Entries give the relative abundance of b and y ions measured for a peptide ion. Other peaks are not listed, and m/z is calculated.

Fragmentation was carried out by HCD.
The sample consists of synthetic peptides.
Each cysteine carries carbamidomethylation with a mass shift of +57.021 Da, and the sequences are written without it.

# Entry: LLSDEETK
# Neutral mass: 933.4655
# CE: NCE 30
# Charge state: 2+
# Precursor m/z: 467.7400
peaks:
[147.113,52] y1
[227.175,200] b2
[248.160,76] y2
[314.207,14] b3
[377.203,11] y3
[411.198,35] y7^2+
[506.246,60] y4
[621.273,44] y5
[708.305,999] y6
[821.389,228] y7
$$$$

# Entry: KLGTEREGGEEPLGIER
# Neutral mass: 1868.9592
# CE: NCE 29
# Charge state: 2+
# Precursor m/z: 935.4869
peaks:
[175.119,719] y1
[304.162,83] y2
[474.267,79] y4
[593.789,96] b11^2+
[671.341,467] y12^2+
[684.404,999] y6
[685.399,332] b6
[727.368,216] b14^2+
[783.910,146] b15^2+
[813.446,398] y7
[814.442,233] b7
[814.897,163] y15^2+
[848.431,127] b16^2+
[871.439,338] y16^2+
[928.485,72] b9
[999.511,115] y9
[1056.532,246] y10
[1057.527,334] b10
[1185.575,174] y11
[1186.570,602] b11
$$$$

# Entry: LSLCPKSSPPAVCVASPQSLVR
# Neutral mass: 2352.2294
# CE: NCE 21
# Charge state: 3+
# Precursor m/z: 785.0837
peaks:
[175.119,80] y1
[274.187,54] y2
[350.211,95] y6^2+
[393.727,52] y7^2+
[474.238,93] b4
[474.303,24] y4
[478.780,39] y9^2+
[485.755,31] b9^2+
[534.281,36] b10^2+
[558.795,222] y10^2+
[569.800,240] b11^2+
[608.329,116] y11^2+
[619.334,336] b12^2+
[699.415,443] y6
[740.901,119] y14^2+
[748.884,334] b14^2+
[784.402,324] b15^2+
[784.417,324] y15^2+
[786.447,701] y7
[827.918,140] b16^2+
[827.933,140] y16^2+
[857.484,999] y8
[873.450,83] b8
[940.507,95] y18^2+
[956.552,280] y9
[970.503,30] b9
[1116.583,237] y10
[1138.593,150] b11
[1237.661,181] b12
[1397.692,26] b13
$$$$

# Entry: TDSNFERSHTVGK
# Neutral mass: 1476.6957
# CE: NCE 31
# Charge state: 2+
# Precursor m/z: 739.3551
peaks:
[147.113,112] y1
[204.134,599] y2
[217.082,109] b2
[303.203,407] y3
[304.114,39] b3
[404.250,277] y4
[418.157,38] b4
[530.780,43] y9^2+
[537.734,205] b9^2+
[541.309,34] y5
[587.802,58] y10^2+
[588.257,659] b10^2+
[628.341,53] y6
[631.318,999] y11^2+
[637.792,241] b11^2+
[666.302,272] b12^2+
[688.831,59] y12^2+
[784.442,145] y7
[850.369,107] b7
[913.485,98] y8
[937.401,89] b8
[1060.553,83] y9
[1074.460,260] b9
[1174.596,50] y10
[1175.508,192] b10
[1261.628,69] y11
[1274.576,230] b11
[1331.597,74] b12
$$$$

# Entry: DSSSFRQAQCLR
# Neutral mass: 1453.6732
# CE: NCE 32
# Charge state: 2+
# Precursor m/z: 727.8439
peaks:
[175.119,148] y1
[203.066,35] b2
[288.203,29] y2
[290.098,7] b3
[377.130,10] b4
[448.234,42] y3
[466.248,14] y7^2+
[504.231,11] b9^2+
[539.782,23] y8^2+
[576.292,49] y4
[583.298,27] y9^2+
[584.246,17] b10^2+
[626.814,21] y10^2+
[647.329,89] y5
[670.330,999] y11^2+
[680.300,49] b6
[775.388,122] y6
[808.358,19] b7
[879.396,38] b8
[1007.454,69] b9
[1165.589,9] y9
[1167.485,36] b10
[1280.569,44] b11
$$$$

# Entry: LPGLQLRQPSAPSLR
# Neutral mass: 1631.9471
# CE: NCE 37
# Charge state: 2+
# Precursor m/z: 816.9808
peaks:
[175.119,999] y1
[211.144,96] b2
[268.166,430] b3
[288.203,82] y2
[375.235,12] y3
[381.250,66] b4
[453.780,39] b8^2+
[472.288,362] y4
[506.288,38] y9^2+
[509.308,204] b5
[543.325,97] y5
[545.822,18] b10^2+
[562.830,78] y10^2+
[581.341,14] b11^2+
[622.392,59] b6
[626.860,52] y11^2+
[629.867,13] b12^2+
[630.357,66] y6
[673.383,46] b13^2+
[683.402,61] y12^2+
[711.912,98] y13^2+
[727.410,901] y7
[729.925,12] b14^2+
[760.439,279] y14^2+
[778.493,259] b7
[855.468,483] y8
[906.552,137] b8
[1003.605,18] b9
[1090.637,87] b10
[1161.674,265] b11
[1345.759,75] b13
[1422.818,13] y13
[1458.843,88] b14
$$$$